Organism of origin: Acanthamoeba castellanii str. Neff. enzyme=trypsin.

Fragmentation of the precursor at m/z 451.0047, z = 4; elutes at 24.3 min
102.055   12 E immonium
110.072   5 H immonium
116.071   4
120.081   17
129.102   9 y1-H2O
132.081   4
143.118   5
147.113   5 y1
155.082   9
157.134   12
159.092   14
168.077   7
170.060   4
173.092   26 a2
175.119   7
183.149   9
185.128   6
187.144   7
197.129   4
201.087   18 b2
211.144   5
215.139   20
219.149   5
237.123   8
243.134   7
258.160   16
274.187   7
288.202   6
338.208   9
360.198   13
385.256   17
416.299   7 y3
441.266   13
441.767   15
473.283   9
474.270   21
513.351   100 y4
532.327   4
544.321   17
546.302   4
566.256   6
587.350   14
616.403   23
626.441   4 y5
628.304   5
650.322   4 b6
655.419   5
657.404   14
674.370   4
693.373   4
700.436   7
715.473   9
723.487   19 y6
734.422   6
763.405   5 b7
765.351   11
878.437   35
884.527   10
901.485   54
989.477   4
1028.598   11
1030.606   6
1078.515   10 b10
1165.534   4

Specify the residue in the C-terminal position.
Lysine (K)

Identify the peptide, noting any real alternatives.
AELAQHLAEDPLPLRK
How sure: confident, 99%

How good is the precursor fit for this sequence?
The m/z should be 451.0046 in theory, so the error is +0.2 ppm.